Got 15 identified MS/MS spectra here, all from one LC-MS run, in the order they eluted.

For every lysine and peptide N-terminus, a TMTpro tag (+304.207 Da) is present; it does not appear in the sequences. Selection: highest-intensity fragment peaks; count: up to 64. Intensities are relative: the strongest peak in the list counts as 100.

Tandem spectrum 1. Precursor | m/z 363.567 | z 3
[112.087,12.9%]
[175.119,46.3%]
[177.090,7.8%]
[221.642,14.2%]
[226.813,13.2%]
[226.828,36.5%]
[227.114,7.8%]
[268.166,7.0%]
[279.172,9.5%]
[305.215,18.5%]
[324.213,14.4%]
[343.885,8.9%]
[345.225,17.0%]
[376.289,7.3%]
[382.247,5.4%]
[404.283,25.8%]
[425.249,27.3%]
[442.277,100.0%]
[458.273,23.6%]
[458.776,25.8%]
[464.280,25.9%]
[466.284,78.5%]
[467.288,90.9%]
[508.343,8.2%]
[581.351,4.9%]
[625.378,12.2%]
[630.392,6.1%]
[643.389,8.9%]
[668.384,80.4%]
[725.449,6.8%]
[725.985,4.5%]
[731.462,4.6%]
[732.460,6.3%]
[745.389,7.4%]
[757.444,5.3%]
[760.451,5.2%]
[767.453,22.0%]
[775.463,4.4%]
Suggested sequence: VSRPGLR - probable, 90%
Peak labels: 442.277 [y4+], 668.384 [y6-NH3+], 175.119 [y1+], 425.249 [y4-NH3+], 404.283 [b1+], 305.215 [tag ion], 345.225 [y3+], 324.213 [b3++], 221.642 [y4++], 112.087 [Imm-R-NH3], 376.289 [a1+], 268.166 [internal-PGL], 630.392 [b3-NH3+], 581.351 [y5-NH3+]

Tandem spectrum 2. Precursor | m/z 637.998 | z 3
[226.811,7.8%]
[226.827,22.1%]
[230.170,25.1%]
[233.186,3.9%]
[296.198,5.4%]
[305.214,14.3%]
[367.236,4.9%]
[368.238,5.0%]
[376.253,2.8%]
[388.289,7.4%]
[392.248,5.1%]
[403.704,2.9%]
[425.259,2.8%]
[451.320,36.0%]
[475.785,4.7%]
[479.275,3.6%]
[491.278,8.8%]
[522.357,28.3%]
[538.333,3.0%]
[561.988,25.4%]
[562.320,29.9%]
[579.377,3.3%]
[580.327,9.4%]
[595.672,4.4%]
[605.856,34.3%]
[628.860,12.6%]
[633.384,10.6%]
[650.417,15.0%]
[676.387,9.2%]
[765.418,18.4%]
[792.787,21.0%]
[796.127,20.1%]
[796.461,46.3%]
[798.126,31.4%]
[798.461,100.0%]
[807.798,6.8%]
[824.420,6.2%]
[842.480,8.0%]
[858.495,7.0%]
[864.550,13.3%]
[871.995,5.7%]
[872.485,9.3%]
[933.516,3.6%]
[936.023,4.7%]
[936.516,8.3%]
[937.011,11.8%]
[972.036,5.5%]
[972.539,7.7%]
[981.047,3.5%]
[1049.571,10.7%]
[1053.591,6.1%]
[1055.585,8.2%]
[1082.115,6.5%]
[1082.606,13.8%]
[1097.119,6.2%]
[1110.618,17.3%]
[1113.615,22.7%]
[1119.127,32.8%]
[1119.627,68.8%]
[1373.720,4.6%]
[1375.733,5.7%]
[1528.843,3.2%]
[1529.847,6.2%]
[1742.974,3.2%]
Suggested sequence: SMDSVM[Oxidation]AQYQK - probable, 85%
Peak labels: 451.320 [y1+], 305.214 [tag ion], 824.420 [b5+], 392.248 [b1+], 579.377 [y2+]

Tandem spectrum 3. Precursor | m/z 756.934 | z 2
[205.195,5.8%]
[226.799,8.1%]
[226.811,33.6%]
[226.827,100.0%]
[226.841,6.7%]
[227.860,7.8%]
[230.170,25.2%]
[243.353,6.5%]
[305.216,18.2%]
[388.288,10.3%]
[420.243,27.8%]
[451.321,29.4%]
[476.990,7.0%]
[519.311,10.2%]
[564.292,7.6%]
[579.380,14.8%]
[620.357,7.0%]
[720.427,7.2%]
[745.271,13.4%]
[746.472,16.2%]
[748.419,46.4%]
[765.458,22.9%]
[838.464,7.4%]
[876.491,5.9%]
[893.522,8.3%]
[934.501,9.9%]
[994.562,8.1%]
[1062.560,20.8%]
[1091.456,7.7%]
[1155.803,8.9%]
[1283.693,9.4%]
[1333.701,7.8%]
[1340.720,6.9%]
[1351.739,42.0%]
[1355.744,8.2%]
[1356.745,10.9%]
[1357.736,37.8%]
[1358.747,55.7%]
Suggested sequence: DVTQWQK - confident, 99%
Peak labels: 748.419 [b4+], 451.321 [y1+], 420.243 [b1+], 765.458 [y3+], 1062.560 [b6+], 305.216 [tag ion], 579.380 [y2+], 519.311 [b2+], 934.501 [b5+], 893.522 [y4+], 994.562 [y5+], 720.427 [a4+], 620.357 [b3+], 876.491 [y4-NH3+]

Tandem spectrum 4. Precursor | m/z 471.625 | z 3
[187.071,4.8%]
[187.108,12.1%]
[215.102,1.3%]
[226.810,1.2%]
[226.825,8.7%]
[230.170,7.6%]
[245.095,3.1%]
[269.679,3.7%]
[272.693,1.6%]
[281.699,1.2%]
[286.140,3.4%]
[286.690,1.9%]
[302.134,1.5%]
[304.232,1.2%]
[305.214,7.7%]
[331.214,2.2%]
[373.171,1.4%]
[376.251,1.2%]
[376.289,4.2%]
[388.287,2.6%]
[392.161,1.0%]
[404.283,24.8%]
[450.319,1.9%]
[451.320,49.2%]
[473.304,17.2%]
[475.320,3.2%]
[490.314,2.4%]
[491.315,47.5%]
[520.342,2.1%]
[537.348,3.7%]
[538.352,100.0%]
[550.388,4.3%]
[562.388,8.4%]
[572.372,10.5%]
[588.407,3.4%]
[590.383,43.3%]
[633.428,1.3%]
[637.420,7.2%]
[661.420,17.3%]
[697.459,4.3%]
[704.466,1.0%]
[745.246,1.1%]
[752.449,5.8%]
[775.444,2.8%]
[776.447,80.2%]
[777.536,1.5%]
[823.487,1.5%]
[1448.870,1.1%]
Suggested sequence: VSVADVSK - confident, 99%
Peak labels: 538.352 [y2+], 776.447 [b5+], 451.320 [y1+], 491.315 [b2+], 590.383 [b3+], 404.283 [b1+], 661.420 [b4+], 473.304 [b2-H2O+], 187.108 [internal-SV], 572.372 [b3-H2O+], 562.388 [a3+], 305.214 [tag ion], 637.420 [y3+], 752.449 [y4+], 187.071 [internal-AD], 376.289 [a1+], 269.679 [y2++], 286.140 [internal-VAD], 520.342 [y2-H2O+], 302.134 [internal-DVS], 823.487 [y5+], 373.171 [internal-SVAD], 633.428 [a4+], 215.102 [internal-DV]

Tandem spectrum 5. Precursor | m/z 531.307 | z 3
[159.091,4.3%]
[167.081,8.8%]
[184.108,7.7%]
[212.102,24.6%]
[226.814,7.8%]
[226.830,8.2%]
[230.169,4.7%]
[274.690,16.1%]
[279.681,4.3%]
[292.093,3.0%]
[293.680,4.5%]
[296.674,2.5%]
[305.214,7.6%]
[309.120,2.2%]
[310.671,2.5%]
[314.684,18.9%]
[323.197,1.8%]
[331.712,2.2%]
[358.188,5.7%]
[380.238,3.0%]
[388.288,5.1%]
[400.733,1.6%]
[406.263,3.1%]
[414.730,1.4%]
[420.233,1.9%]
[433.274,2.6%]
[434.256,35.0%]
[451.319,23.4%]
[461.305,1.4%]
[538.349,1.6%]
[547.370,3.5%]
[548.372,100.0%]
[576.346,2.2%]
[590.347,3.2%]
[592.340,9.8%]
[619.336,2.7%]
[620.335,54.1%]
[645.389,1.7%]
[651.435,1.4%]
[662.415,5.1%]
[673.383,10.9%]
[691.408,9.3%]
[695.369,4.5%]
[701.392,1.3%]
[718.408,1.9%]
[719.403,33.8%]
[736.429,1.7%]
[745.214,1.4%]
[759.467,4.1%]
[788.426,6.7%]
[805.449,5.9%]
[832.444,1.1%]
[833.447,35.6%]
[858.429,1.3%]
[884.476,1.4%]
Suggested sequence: EWVNPNPK - confident, 99%
Peak labels: 548.372 [y2+], 620.335 [b2+], 833.447 [b4+], 434.256 [b1+], 719.403 [b3+], 212.102 [internal-NP], 451.319 [y1+], 274.690 [y2++], 592.340 [a2+], 691.408 [a3+], 184.108 [internal-NP-CO], 305.214 [tag ion], 805.449 [a4+], 662.415 [y3+], 159.091 [Imm-W], 759.467 [y4+], 406.263 [a1+], 380.238 [y4++], 331.712 [y3++], 323.197 [y3-NH3++], 645.389 [y3-NH3+], 701.392 [b3-H2O+]

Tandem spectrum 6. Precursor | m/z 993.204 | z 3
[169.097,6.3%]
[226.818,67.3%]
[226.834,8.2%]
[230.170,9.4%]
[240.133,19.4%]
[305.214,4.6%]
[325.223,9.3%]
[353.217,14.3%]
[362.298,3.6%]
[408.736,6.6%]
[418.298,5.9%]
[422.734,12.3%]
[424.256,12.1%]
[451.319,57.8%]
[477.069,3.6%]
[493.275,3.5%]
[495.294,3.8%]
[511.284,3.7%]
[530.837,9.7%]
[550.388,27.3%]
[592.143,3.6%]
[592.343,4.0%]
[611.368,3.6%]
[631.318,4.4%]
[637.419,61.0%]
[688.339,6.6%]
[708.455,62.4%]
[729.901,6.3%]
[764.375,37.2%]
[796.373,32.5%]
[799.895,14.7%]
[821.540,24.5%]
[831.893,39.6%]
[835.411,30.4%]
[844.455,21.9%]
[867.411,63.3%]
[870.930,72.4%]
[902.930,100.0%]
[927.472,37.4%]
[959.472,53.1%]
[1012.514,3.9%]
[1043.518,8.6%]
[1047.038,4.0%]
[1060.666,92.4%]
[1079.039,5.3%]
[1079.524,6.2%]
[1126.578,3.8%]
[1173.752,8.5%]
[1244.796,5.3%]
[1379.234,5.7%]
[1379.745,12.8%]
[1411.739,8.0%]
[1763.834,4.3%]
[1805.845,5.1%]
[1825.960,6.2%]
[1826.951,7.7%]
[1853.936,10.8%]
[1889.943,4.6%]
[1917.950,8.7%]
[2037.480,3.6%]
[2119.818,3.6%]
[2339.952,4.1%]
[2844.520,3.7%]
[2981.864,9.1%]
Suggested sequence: GGGRPDM[Oxidation]AQAGGTDAAALPAALASVK - confident, 99%
Peak labels: 902.930 [b17++], 1060.666 [y8+], 867.411 [b16++], 708.455 [y4+], 637.419 [y3+], 451.319 [y1+], 959.472 [b18++], 831.893 [b15++], 796.373 [b14++], 550.388 [y2+], 821.540 [y5+], 844.455 [b6+], 240.133 [internal-PAA], 353.217 [internal-AALP], 422.734 [b6++], 424.256 [internal-PAALA], 1853.936 [b18-CH4SO+], 530.837 [y8++], 1917.950 [b18+], 1043.518 [b20++], 1173.752 [y9+], 688.339 [b12++], 169.097 [internal-PA], 1244.796 [y10+], 1079.039 [b21++], 1889.943 [a18+], 305.214 [tag ion], 631.318 [b10++], 1126.578 [b22-H2O++], 511.284 [internal-PAALAS]

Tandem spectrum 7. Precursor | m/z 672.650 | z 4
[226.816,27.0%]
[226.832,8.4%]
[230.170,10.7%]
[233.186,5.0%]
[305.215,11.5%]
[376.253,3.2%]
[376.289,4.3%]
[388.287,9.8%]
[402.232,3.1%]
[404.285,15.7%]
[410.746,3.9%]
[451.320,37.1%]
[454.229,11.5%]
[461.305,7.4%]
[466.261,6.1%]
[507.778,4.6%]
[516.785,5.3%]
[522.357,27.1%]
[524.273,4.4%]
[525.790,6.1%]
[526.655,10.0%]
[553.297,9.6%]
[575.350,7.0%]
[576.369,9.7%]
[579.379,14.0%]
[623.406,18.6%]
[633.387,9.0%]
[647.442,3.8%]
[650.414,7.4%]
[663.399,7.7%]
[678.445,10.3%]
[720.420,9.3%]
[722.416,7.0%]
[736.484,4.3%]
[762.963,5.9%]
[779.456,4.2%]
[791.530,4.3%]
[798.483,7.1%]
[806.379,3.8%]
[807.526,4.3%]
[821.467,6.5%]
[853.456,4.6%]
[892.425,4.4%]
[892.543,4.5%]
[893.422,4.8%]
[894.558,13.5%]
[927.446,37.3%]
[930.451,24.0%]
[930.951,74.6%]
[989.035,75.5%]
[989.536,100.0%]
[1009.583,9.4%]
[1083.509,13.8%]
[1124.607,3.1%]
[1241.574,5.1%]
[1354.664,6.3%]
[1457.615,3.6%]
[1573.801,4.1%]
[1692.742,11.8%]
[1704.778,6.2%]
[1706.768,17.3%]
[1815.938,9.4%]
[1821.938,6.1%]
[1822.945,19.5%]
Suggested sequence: ASLSGTQTIKAELEQAK - confident, 99%
Peak labels: 451.320 [y1+], 522.357 [y2+], 305.215 [tag ion], 576.369 [b3+], 720.420 [b5+], 633.387 [y3-NH3+], 663.399 [b4+], 650.414 [y3+], 798.483 [b10++], 821.467 [b6+], 762.963 [y8++], 892.543 [y5+], 779.456 [y4+], 376.253 [b1+]

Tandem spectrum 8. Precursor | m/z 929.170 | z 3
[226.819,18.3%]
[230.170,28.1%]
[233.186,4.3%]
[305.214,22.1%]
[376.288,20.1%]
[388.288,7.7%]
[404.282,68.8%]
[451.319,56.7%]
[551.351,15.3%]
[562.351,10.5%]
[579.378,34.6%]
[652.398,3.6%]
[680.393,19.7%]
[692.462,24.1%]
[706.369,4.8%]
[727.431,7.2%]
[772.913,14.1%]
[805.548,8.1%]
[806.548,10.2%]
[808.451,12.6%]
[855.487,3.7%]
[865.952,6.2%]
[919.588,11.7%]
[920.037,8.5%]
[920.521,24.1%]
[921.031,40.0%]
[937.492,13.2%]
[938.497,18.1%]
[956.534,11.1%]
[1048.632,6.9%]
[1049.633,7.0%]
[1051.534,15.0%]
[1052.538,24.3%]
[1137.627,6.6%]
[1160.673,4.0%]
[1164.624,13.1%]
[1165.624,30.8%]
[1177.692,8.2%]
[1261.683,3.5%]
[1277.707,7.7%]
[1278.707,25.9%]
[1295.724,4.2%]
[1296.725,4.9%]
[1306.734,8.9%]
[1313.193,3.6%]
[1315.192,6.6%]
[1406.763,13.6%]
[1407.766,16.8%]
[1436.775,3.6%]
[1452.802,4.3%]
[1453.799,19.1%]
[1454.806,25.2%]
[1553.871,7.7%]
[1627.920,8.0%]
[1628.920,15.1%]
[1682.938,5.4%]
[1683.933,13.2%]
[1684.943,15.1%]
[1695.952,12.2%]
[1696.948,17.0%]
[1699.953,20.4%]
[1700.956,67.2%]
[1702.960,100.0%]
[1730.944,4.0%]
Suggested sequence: GQTDKQYDWVTQFEK - probable, 90%
Peak labels: 451.319 [y1+], 305.214 [tag ion], 772.913 [b8++], 956.534 [y5+], 562.351 [y2-H2O+], 727.431 [y3+], 865.952 [b9++], 706.369 [b4+], 855.487 [y4+]
Probable second peptide in the scan: VFEQENLLQK/2 at m/z 928.54, with 551.351 [b2+], 579.378 [y2+], 680.393 [b3+], 692.462 [y3+], 805.548 [y4+], 808.451 [b4+], 919.588 [y5+], 937.492 [b5+], 1048.632 [y6+], 1051.534 [b6+], 1164.624 [b7+], 1277.707 [b8+], 1452.802 [y9+]

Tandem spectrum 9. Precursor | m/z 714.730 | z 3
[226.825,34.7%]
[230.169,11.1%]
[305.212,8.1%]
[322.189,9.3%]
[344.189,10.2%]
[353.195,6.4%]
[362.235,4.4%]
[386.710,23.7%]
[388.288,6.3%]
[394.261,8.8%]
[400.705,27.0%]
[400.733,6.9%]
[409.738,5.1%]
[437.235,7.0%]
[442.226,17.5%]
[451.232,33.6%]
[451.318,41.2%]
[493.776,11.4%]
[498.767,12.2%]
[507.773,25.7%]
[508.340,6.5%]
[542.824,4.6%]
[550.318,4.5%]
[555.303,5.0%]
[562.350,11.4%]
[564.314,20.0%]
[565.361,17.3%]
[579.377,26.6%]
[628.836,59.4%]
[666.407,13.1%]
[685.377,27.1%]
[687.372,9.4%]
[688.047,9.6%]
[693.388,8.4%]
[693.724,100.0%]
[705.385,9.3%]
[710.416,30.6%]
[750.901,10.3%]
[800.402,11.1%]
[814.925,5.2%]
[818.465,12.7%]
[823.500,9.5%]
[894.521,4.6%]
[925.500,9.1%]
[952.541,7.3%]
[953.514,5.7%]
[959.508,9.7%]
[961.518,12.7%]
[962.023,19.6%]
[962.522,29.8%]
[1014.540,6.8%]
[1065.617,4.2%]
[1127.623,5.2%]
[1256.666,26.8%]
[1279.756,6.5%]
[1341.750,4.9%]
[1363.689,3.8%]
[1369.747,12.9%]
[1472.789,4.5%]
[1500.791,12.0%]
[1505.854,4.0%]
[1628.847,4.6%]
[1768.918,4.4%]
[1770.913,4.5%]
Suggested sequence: GQQSIIDAMDITGGK - probable, 90%
Peak labels: 451.318 [y1+], 565.361 [y3+], 666.407 [y4+], 818.465 [b5+], 687.372 [b4-H2O+], 705.385 [b4+], 305.212 [tag ion], 508.340 [y2+], 894.521 [y6+], 362.235 [b1+], 1363.689 [b10+]

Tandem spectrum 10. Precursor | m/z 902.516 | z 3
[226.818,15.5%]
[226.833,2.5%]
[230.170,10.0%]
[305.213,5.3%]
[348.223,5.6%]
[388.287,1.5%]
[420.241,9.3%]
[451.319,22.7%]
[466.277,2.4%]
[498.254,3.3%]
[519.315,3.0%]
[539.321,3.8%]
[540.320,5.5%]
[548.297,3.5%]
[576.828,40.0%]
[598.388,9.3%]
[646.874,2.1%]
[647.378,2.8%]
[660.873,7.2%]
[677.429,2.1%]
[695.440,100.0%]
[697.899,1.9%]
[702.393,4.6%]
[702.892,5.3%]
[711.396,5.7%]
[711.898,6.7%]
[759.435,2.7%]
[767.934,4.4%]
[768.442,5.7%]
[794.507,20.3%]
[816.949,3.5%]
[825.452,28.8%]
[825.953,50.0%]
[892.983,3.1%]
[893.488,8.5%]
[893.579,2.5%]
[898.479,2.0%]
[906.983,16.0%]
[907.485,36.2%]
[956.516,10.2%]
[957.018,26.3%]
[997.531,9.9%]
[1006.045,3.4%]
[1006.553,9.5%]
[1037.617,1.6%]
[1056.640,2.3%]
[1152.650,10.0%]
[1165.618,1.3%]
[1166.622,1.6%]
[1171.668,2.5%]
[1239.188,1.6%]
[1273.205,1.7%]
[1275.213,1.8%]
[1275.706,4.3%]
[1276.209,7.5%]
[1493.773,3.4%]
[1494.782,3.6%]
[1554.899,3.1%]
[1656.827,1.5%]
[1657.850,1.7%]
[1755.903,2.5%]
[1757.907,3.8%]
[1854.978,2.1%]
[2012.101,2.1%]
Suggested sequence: DQGKDPATLDYVVPFK - confident, 99%
Peak labels: 695.440 [y3+], 825.953 [y12-H2O++], 576.828 [b5++], 825.452 [b10++], 451.319 [y1+], 794.507 [y4+], 906.983 [b11++], 956.516 [b12++], 1152.650 [b5+], 997.531 [b13-NH3++], 598.388 [y2+], 420.241 [b1+], 660.873 [b7++], 711.898 [b8++ M+1], 768.442 [y11-H2O++], 711.396 [b8++], 348.223 [y3++], 305.213 [tag ion], 702.892 [b8-H2O++ M+1], 702.393 [b8-H2O++], 767.934 [b9++], 548.297 [b2+], 1006.045 [b13++], 498.254 [internal-PATLD], 519.315 [b4++], 893.579 [y5+], 1171.668 [y7+], 1056.640 [y6+], 677.429 [y3-H2O+], 1037.617 [b4+]

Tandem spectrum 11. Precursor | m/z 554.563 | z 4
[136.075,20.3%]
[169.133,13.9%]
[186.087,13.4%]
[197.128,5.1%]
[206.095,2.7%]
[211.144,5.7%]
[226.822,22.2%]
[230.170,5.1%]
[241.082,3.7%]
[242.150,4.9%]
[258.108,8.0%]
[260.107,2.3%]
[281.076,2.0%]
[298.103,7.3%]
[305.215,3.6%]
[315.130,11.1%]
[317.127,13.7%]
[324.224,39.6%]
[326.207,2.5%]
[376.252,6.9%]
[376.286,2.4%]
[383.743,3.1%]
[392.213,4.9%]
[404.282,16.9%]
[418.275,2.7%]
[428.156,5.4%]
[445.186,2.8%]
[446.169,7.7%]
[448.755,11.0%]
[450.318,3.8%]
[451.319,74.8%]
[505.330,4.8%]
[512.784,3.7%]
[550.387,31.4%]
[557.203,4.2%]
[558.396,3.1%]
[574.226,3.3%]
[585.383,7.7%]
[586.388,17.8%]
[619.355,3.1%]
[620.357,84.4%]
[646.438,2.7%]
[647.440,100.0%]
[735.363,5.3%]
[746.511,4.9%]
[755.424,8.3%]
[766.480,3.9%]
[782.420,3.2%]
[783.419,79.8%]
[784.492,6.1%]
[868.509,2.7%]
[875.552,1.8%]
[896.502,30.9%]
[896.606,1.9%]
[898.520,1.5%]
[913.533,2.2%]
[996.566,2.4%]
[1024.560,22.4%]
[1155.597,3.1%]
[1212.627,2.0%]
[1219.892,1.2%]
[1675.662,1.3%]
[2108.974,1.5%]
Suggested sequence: VTDYLQMGQEVPVK - confident, 99%
Peak labels: 647.440 [y3+], 620.357 [b3+], 783.419 [b4+], 451.319 [y1+], 324.224 [y3++], 550.387 [y2+], 896.502 [b5+], 1024.560 [b6+], 136.075 [Imm-Y], 404.282 [b1+], 169.133 [internal-VP-CO], 317.127 [internal-QMG], 186.087 [internal-GQ], 315.130 [internal-GQE], 755.424 [a4+], 258.108 [internal-QE], 446.169 [internal-MGQE], 197.128 [internal-VP], 242.150 [internal-LQ], 746.511 [y4+], 505.330 [b2+], 305.215 [tag ion], 1155.597 [b7+], 445.186 [internal-QMGQ], 868.509 [a5+], 376.286 [a1+], 996.566 [a6+], 260.107 [internal-QM], 1212.627 [b8+], 875.552 [y5+]

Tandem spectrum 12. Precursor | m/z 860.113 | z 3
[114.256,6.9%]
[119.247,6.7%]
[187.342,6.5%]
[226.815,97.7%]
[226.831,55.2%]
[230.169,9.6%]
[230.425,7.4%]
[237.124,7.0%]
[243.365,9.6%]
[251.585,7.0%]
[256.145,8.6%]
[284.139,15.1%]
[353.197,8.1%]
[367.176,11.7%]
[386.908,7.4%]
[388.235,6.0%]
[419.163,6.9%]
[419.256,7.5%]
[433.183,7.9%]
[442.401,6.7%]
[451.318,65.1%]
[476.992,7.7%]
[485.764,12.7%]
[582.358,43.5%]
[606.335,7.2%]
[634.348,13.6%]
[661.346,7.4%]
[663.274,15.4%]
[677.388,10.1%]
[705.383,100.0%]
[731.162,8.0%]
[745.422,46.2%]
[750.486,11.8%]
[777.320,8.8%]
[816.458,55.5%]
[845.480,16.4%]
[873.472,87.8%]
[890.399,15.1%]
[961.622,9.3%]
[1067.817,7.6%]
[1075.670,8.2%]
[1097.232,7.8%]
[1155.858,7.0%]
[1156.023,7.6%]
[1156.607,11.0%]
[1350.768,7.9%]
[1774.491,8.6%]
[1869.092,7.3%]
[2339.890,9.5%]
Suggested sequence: NNTAPAPWTYDNIAYMK - confident, 99%
Peak labels: 705.383 [b4+], 873.472 [b6+], 451.318 [y1+], 816.458 [y4+], 745.422 [y3+], 582.358 [y2+], 845.480 [a6+], 663.274 [internal-PWTYD], 284.139 [internal-PW], 634.348 [b3+], 1156.607 [b8+], 677.388 [a4+], 777.320 [internal-PWTYDN], 256.145 [internal-PW-CO], 419.256 [b1+], 661.346 [y8++]

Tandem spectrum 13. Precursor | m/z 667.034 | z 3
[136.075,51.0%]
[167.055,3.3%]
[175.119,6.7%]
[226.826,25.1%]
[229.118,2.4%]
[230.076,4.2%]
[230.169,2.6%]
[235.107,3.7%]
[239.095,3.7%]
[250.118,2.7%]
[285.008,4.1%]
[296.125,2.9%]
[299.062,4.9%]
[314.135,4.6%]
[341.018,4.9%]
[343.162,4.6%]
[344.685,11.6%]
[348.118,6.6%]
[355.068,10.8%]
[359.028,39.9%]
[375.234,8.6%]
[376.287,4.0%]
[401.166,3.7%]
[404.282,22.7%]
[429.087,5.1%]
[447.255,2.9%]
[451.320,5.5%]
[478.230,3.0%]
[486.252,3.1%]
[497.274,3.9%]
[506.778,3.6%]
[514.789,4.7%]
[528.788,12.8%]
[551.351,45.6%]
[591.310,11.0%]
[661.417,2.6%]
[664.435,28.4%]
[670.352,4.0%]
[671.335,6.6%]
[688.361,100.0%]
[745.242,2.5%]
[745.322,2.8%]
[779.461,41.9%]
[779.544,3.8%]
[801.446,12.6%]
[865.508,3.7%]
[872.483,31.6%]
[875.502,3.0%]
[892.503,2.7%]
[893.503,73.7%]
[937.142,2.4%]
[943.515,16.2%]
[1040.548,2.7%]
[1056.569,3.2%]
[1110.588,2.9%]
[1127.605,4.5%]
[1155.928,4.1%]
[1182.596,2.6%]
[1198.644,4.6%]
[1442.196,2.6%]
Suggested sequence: VFIDNYAAIPSESIR - confident, 99%
Peak labels: 688.361 [y6+], 893.503 [b5+], 136.075 [Imm-Y], 551.351 [b2+], 779.461 [b4+], 872.483 [y8+], 664.435 [b3+], 404.282 [b1+], 943.515 [y9+], 801.446 [y7+], 344.685 [y6++], 591.310 [y5+], 375.234 [y3+], 175.119 [y1+], 671.335 [y6-NH3+], 343.162 [internal-IDN], 1198.644 [b8+], 314.135 [internal-PSE], 1127.605 [b7+], 230.076 [internal-DN], 376.287 [a1+], 670.352 [y6-H2O+], 865.508 [a5+], 401.166 [internal-PSES], 235.107 [internal-YA], 1056.569 [b6+], 875.502 [b5-H2O+], 1110.588 [b7-NH3+], 296.125 [internal-PSE-H2O], 229.118 [internal-ID]

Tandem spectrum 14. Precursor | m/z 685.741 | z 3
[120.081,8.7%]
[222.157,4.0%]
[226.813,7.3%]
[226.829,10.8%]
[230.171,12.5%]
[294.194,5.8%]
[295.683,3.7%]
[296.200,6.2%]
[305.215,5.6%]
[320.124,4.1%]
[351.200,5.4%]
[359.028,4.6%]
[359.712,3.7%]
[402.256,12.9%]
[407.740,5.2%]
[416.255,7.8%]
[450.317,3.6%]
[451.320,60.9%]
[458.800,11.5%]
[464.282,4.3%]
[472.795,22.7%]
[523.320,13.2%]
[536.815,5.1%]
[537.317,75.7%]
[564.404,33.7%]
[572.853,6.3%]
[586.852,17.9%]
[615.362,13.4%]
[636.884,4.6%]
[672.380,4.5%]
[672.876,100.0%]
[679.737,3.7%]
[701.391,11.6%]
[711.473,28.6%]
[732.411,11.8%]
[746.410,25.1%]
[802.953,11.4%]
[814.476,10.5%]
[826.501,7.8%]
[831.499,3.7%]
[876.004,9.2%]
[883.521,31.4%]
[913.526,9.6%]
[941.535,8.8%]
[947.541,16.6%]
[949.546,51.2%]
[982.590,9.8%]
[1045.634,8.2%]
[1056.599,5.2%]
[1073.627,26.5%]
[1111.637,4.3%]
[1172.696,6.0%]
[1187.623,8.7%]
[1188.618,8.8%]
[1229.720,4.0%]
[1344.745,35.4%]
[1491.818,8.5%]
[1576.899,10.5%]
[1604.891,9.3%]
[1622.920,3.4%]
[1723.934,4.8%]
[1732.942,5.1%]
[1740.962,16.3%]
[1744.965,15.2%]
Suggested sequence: REQLLEVGDFLK - confident, 99%
Peak labels: 672.876 [b9++], 537.317 [b6++], 451.320 [y1+], 1344.745 [b9+], 564.404 [y2+], 883.521 [y5+], 711.473 [y3+], 1073.627 [b6+], 746.410 [b10++], 472.795 [b5++], 586.852 [b7++], 615.362 [b8++], 701.391 [b3-NH3+], 802.953 [b11++], 1576.899 [y11-H2O+], 814.476 [b4-NH3+], 982.590 [y6+], 1604.891 [b11+], 120.081 [Imm-F], 1491.818 [b10+], 1045.634 [a6+], 416.255 [b4++], 826.501 [y4+], 1172.696 [b7+], 305.215 [tag ion], 351.200 [b3-NH3++], 1056.599 [b6-NH3+], 407.740 [b4-NH3++], 1111.637 [y7+], 464.282 [b5-NH3++], 320.124 [internal-GDF], 1229.720 [b8+], 831.499 [b4+], 679.737 [parent-H2O+++], 359.712 [b3++], 295.683 [b2++]

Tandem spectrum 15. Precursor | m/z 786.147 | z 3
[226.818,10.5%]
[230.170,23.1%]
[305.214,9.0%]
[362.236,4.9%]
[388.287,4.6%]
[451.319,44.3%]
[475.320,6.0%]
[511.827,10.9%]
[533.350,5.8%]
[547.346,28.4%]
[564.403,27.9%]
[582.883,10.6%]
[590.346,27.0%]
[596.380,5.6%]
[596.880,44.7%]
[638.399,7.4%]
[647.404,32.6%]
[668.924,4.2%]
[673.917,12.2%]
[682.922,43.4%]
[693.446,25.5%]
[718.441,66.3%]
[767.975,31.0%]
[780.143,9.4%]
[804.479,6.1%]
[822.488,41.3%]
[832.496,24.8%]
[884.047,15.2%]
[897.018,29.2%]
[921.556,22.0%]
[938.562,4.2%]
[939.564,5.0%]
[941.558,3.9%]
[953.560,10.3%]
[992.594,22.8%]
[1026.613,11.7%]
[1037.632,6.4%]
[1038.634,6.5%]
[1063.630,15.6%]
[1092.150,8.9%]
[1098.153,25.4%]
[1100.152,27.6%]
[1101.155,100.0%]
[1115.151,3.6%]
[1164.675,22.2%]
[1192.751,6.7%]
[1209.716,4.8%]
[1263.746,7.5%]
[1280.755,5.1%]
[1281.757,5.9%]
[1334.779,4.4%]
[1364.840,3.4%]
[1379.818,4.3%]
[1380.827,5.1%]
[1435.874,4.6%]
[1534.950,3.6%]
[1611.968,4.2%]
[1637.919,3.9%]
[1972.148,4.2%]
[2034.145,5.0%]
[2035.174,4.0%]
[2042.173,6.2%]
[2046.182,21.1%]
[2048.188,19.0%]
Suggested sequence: GIDKAVTAAVEELK - confident, 99%
Peak labels: 718.441 [b9++], 596.880 [b6++], 451.319 [y1+], 682.922 [b8++], 822.488 [y4+], 647.404 [b7++], 767.975 [b10++], 897.018 [b12++], 547.346 [b5++], 564.403 [y2+], 590.346 [b3+], 693.446 [y3+], 832.496 [b11++], 992.594 [y6+], 1164.675 [y8+], 921.556 [y5+], 1063.630 [y7+], 884.047 [y11++], 673.917 [b8-H2O++], 511.827 [b4++], 953.560 [b13++], 780.143 [parent-H2O+++], 305.214 [tag ion], 1263.746 [y9+], 638.399 [b7-H2O++], 1192.751 [b6+], 804.479 [y4-H2O+], 475.320 [b2+], 362.236 [b1+], 1435.874 [b9+], 1334.779 [y10+], 941.558 [y12++], 1534.950 [b10+], 1364.840 [b8+]

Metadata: The digestion used trypsin. MS/MS acquired on Orbitrap Fusion Lumos.